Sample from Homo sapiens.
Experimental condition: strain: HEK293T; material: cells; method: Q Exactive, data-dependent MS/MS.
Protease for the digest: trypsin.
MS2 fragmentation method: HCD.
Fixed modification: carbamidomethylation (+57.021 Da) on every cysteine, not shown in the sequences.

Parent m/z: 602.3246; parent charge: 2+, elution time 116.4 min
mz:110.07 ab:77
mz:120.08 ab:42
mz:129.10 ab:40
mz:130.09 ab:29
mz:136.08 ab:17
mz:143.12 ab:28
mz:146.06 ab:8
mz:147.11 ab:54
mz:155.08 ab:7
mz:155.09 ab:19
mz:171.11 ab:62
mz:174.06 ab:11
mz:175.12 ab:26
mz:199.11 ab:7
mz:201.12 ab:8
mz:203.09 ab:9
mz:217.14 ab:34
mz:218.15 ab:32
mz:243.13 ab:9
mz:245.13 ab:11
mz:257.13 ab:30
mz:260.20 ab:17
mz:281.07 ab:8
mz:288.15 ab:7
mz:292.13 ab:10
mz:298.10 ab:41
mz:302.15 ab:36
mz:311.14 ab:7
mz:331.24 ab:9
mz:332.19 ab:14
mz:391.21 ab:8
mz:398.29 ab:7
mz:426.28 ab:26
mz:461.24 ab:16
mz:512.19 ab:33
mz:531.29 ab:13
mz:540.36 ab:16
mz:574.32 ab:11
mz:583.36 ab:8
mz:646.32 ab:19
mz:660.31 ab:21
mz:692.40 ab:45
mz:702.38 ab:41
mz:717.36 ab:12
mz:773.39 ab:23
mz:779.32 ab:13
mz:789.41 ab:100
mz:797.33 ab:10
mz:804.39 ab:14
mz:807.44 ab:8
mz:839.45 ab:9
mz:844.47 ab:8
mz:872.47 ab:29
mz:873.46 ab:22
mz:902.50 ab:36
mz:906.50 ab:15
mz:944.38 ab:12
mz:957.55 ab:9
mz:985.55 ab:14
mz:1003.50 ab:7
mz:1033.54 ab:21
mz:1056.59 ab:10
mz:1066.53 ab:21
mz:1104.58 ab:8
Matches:
1. VAMLSGALENAK (prob. 99%)
Modified residues: none; Formula: C51H90N14O17S; Calculated monoisotopic mass: 1202.6329 Da; Mass error: +1.4 ppm; Cleavages seen: 10 of 11; Protein: Centrosomal protein POC5 (POC5, Q8NA72); Organism: Homo sapiens; Measured neutral mass: 1202.635 Da; Residues whose order the peaks leave open: G6-A7
Peak labels: 129.10 -> y1-H2O, 130.09 -> y1-NH3, 143.12 -> a2, 147.11 -> y1, 171.11 -> b2, 201.12 -> y2-NH3, 218.15 -> y2, 302.15 -> b3, 332.19 -> y3, 461.24 -> y4, 574.32 -> y5, 702.38 -> y7, 789.41 -> y8, 844.47 -> a9, 872.47 -> b9, 902.50 -> y9, 1033.54 -> y10, 1104.58 -> y11
Likely interfering peptide: HCVDPTSFLK (2+), giving 260.20 -> y2, 298.10 -> b2, 512.19 -> b4, 692.40 -> y6, 797.33 -> b7, 906.50 -> y8, 1066.53 -> y9